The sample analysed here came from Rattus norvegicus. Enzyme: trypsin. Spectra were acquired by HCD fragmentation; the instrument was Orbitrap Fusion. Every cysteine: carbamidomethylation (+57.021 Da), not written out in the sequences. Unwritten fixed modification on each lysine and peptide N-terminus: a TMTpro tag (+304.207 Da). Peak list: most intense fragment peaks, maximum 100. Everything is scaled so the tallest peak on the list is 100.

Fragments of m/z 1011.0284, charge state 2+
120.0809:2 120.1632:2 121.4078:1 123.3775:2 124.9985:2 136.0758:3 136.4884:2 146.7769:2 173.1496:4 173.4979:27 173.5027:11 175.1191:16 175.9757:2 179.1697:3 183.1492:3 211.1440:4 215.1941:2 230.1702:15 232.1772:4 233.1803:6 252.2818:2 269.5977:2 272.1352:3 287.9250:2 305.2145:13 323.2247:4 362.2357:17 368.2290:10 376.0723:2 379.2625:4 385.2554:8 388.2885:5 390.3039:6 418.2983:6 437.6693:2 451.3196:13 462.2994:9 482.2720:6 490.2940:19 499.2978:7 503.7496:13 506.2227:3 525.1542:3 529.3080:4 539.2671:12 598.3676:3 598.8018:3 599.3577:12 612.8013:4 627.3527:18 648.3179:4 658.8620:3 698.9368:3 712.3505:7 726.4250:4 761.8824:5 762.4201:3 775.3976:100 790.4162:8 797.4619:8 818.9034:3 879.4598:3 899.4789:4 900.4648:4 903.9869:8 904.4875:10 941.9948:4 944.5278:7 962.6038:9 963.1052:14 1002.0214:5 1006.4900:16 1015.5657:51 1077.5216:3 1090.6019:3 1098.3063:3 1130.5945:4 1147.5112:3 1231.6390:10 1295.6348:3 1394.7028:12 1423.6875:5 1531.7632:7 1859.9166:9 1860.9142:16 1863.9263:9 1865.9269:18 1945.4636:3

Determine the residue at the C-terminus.
R, arginine.

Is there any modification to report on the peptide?
None to report.

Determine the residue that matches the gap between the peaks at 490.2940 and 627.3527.
The gap comes to 137.0587. The residue that fits is histidine (H), residue mass 137.0589.

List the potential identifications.
GQHYTDAFAQVNPLR
How sure: 0.99

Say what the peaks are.
175.1191 → y1
385.2554 → y3
499.2978 → y4
598.3676 → y5
726.4250 → y6
797.4619 → y7
944.5278 → y8
1015.5657 → y9
1130.5945 → y10
1231.6390 → y11
1394.7028 → y12
1531.7632 → y13
362.2357 → b1
490.2940 → b2
627.3527 → b3
790.4162 → b4
1006.4900 → b6
1077.5216 → b7
539.2671 → b7^2
612.8013 → b8^2
1295.6348 → b9
648.3179 → b9^2
1423.6875 → b10
712.3505 → b10^2
761.8824 → b11^2
818.9034 → b12^2
368.2290 → y3-17
482.2720 → y4-17
462.2994 → a2
599.3577 → a3
762.4201 → a4
1002.0214 → precursor-18^2
183.1492 → int(PL-28)
211.1440 → int(PL)
120.0809 → F immonium
136.0758 → Y immonium
305.2145 → cleaved tag

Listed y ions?
y1, y3, y4, y5, y6, y7, y8, y9, y10, y11, y12 and y13.

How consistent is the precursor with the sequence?
The error is -1.4 ppm, given a calculated m/z of 1011.0298.